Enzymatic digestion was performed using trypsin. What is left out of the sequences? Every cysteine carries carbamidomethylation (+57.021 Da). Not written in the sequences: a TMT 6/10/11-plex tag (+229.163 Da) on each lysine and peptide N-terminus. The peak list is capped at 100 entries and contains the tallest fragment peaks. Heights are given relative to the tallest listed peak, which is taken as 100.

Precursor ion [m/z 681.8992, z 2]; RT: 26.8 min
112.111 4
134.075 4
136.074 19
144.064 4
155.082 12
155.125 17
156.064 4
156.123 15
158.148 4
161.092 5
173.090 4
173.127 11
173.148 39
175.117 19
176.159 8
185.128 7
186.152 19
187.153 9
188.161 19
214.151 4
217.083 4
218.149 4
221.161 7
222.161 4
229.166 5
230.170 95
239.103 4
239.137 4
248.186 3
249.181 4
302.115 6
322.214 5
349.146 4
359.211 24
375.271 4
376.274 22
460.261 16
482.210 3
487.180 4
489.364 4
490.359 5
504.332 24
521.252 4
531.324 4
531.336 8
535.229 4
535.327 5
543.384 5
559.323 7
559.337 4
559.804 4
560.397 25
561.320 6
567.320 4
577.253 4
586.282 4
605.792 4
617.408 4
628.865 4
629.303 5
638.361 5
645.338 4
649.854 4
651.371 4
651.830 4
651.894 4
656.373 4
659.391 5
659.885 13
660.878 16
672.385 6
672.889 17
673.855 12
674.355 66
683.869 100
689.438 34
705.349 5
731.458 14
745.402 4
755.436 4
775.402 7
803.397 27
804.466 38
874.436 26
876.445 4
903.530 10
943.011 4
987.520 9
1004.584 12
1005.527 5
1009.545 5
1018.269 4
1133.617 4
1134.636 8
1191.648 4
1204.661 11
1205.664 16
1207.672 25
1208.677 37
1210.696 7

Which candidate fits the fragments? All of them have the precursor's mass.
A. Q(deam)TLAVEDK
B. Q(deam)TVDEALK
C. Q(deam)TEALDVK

B
Counting the matched b and y ions gives 6 for A, 14 for B and 6 for C.

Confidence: very strong
Identified fragments:
whole tag 230.170
b4 674.355
y5 804.466
y4 689.438
b5 803.397
b6 874.436
y3 560.397
b1 359.211
y1 376.274
parent-H2O++ 672.889
b2 460.261
y7 1004.584
y6 903.530
b7 987.520
a3 531.336
a5 775.402
b3 559.323
y2 489.364